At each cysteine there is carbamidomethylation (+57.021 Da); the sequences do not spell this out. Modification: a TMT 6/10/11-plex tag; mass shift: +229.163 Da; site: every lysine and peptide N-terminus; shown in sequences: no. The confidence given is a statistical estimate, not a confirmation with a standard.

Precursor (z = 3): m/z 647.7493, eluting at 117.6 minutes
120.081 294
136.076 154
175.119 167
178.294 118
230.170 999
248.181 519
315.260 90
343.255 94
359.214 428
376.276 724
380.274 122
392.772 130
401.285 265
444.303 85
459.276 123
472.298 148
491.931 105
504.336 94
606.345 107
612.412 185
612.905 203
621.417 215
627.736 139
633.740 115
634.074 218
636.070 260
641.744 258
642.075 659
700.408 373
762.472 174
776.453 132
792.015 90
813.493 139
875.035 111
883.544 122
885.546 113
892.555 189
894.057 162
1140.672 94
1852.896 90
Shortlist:
* EIIDLVLDRIRK (prob. 99%)
Mods: only the fixed ones
Elemental formula: C82[13C]8H159N21[15N]2O23
Precursor error: +3.7 ppm
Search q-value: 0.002
Order taken from the database: I3-D4, V6-D8, R9-R11
Peak annotations: 376.276 y1, 401.285 y4++, 621.417 y8++, 792.015 y11++, 359.214 b1, 472.298 b2, 700.408 b4, 813.493 b5, 1140.672 b8, 392.772 y4-NH3++, 612.412 y8-H2O++, 612.905 y8-NH3++, 444.303 a2, 641.744 parent-H2O+++, 642.075 parent-NH3+++, 230.170 intact tag

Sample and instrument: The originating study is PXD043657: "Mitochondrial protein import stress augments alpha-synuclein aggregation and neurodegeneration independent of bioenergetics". Source organism: Mus musculus. Conditions of this sample: material: spinal cord, Triton X-100 insoluble fraction; extract: 0.5% Triton X-100 insoluble fraction. The proteins had been digested by trypsin. Analysis was carried out on Orbitrap Fusion Lumos.